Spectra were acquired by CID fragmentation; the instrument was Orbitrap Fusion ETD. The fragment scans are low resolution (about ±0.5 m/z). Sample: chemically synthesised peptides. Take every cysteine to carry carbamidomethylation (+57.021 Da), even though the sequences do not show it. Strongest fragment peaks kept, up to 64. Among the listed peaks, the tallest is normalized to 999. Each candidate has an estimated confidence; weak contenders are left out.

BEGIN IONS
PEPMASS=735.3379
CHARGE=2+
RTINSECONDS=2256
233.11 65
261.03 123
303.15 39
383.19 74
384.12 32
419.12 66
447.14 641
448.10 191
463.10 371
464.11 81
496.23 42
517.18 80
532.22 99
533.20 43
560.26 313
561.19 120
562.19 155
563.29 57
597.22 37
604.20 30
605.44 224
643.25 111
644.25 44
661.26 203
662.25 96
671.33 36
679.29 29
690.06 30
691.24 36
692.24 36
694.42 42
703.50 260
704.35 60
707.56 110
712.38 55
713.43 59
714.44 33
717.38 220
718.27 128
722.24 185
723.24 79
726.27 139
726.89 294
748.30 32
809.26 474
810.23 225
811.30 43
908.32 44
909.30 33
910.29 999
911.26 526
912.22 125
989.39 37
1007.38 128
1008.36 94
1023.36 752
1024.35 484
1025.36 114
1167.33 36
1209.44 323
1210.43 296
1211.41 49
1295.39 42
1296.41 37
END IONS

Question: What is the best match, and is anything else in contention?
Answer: M[+15.9949]LWITSCVCQR
How sure: high

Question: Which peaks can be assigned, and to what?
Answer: 233.11 a2+; 261.03 b2+; 303.15 y2+; 419.12 a3+; 447.14 b3+; 448.10 b3+ isotope; 463.10 y3+; 464.11 y3+ isotope; 532.22 a4+; 560.26 b4+; 561.19 b4+ isotope; 562.19 y4+; 563.29 y4+ isotope; 605.44 y9++; 643.25 b5-H2O+; 661.26 b5+; 662.25 b5+ isotope; 722.24 y5+; 723.24 y5+ isotope; 726.27 parent-H2O++; 748.30 b6+; 809.26 y6+; 810.23 y6+ isotope; 908.32 b7+; 910.29 y7+; 911.26 y7+ isotope; 989.39 b8-H2O+; 1007.38 b8+; 1008.36 b8+ isotope; 1023.36 y8+; 1024.35 y8+ isotope; 1167.33 b9+; 1209.44 y9+; 1210.43 y9+ isotope; 1295.39 b10+; 1296.41 b10+ isotope

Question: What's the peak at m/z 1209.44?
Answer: The identity of the m/z 1209.44 peak is y9+: the last 9 residues (WITSCVCQR), charge 1+.